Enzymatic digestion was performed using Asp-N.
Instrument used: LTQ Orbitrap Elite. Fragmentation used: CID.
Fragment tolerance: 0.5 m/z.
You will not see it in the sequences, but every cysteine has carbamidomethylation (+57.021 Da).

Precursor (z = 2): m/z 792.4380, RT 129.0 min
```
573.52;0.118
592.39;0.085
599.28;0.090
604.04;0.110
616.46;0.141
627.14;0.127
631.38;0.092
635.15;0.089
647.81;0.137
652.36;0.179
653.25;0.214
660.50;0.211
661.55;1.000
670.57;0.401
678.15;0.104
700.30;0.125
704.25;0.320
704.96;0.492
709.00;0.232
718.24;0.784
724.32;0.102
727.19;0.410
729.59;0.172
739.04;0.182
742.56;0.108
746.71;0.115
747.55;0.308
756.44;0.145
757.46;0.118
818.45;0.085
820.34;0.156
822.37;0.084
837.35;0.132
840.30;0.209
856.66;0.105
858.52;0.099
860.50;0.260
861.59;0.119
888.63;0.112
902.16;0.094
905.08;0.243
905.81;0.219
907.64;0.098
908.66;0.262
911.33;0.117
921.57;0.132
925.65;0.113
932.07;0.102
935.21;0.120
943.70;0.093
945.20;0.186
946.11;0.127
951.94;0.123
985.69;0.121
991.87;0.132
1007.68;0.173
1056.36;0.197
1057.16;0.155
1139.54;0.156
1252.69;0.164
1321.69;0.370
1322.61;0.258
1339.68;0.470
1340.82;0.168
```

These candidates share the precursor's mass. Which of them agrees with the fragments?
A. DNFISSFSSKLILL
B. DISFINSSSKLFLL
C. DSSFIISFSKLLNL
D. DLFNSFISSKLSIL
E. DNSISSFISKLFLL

D. Totals of matched b and y ions: 8 for A, 5 for B, 3 for C, 14 for D and 5 for E.

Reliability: 99%
Interpreted peaks: 573.52 [y5] | 660.50 [y6] | 747.55 [y7] | 860.50 [y8] | 1007.68 [y9] | 724.32 [b6] | 1139.54 [b10] | 1252.69 [b11] | 1339.68 [b12] | 670.57 [b12^2] | 727.19 [b13^2] | 1321.69 [b12-H2O] | 861.59 [y8 M+1] | 1322.61 [b12-H2O M+1] | 1340.82 [b12 M+1]